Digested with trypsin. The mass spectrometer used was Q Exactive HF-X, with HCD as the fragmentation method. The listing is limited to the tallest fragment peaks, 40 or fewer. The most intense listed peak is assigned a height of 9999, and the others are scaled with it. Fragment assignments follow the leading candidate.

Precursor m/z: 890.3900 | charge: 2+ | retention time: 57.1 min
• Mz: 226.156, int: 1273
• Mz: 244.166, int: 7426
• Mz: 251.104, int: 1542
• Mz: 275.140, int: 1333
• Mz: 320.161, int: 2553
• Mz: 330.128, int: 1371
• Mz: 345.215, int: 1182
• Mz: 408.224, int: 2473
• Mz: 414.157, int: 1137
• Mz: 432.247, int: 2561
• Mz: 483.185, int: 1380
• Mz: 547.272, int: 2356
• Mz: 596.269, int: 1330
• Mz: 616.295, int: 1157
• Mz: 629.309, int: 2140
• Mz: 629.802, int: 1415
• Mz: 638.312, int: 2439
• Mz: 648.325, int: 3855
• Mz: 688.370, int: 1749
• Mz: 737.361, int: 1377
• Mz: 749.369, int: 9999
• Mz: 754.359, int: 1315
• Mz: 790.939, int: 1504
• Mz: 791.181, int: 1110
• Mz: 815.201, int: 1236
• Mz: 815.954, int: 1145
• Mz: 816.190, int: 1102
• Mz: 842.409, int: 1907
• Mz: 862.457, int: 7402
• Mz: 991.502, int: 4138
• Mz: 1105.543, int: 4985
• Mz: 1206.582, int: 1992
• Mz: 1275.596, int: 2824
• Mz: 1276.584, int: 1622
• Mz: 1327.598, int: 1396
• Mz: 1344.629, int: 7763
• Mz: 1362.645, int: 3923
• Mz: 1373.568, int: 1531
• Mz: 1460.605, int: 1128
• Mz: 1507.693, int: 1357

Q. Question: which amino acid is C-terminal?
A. Lysine, K.

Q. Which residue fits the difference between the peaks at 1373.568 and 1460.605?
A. Difference 87.037, in line with serine (S) (residue mass 87.032).

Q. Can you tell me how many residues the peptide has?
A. Residues: 16.

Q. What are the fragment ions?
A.
| m/z | ion |
|---|---|
| 226.16 | y_2-H2O |
| 244.17 | y_2 |
| 251.10 | YS internal |
| 320.16 | b_3 |
| 345.22 | y_3 |
| 432.25 | y_4 |
| 547.27 | y_5 |
| 638.31 | y_12-H3PO4^2 |
| 648.33 | y_6 |
| 749.37 | y_7 |
| 862.46 | y_8 |
| 991.50 | y_9 |
| 1105.54 | y_10 |
| 1206.58 | y_11 |
| 1275.60 | y_12-H3PO4 |
| 1362.65 | y_13-H3PO4 |
| 1373.57 | y_12 |
| 1460.61 | y_13 |

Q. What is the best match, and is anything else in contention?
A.
1. GVYSS[Phospho]TNELTTDSTPK, 95%

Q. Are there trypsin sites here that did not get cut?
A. Count: 0.

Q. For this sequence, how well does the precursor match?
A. The theoretical m/z is 890.3879, which gives an error of +2.4 ppm.

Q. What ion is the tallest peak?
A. m/z 749.369 represents y_7, namely the last 7 residues (TTDSTPK), charge 1+.